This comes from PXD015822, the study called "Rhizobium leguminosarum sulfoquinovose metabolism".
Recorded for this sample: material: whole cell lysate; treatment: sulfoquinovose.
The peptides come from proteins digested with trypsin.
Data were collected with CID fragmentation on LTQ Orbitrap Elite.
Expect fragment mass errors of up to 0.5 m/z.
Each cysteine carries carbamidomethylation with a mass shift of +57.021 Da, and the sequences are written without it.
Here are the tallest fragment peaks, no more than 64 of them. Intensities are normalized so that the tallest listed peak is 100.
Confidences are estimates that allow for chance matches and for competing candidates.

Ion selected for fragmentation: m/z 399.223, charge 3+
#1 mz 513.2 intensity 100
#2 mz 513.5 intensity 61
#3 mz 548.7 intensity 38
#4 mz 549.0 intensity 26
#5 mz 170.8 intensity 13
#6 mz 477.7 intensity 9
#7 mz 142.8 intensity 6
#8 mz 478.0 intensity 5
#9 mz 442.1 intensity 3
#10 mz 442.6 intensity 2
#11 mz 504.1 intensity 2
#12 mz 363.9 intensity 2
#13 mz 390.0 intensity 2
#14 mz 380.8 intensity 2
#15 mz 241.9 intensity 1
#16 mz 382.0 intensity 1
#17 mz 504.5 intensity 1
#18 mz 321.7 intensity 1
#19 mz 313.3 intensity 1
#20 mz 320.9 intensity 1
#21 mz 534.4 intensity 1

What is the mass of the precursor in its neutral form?
Evaluating 3 × (m/z − 1.00728) gives 1194.647 Da.

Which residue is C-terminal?
Lysine, i.e. K.

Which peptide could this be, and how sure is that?
VAAASIEHNRK
Assignment confidence: secure
Alternatives: none in contention

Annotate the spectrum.
b2 170.8
y7²⁺ 442.1
y8²⁺ 477.7
y9-H2O²⁺ 504.1
y9²⁺ 513.5
y10²⁺ 548.7

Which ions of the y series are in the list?
y7, y8, y9 and y10.